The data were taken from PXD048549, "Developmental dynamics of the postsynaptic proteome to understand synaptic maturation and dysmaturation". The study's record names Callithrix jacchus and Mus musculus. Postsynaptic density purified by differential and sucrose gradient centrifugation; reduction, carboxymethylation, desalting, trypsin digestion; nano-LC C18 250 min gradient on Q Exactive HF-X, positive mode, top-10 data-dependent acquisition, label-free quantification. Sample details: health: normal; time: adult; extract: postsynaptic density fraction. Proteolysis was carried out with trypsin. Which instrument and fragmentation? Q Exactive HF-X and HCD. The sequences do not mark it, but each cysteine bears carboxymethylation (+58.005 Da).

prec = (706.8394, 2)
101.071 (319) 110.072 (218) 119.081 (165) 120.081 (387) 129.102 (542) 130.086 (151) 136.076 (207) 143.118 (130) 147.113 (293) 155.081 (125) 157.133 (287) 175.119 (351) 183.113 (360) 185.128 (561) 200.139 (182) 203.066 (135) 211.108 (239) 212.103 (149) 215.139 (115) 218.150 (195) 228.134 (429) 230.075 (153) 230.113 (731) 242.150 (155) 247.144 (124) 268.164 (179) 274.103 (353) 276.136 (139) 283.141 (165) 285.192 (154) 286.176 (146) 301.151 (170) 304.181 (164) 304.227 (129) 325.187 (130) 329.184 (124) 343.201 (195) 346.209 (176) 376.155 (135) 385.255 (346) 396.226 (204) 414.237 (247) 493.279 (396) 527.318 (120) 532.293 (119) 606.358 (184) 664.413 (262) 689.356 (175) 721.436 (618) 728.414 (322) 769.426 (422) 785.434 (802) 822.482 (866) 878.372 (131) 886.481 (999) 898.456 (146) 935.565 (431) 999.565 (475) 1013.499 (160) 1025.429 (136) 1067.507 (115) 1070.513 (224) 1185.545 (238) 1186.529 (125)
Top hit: LNDGN[Deamidated]EYLFQAK 0.98
Modifications: deamidation on N5
Chemical formula: C63H93N15O22
Precursor mass error: +1.6 ppm
Intensity explained: 29%
Bonds covered: 10 of 11
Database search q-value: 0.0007
Observed mass: 1411.664 Da
Residues whose order the peaks leave open: L1-N2
Interpreted peaks: imm. Q = 101.071; imm. F = 120.081; y1-H2O+ = 129.102; y1-NH3+ = 130.086; imm. Y = 136.076; y1+ = 147.113; a2+ = 200.139; b2-NH3+ = 211.108; y2+ = 218.150; b2+ = 228.134; y3-NH3+ = 329.184; y3+ = 346.209; y4+ = 493.279; y5+ = 606.358; y6+ = 769.426; y7+ = 898.456; y8+ = 1013.499; y9+ = 1070.513; y10+ = 1185.545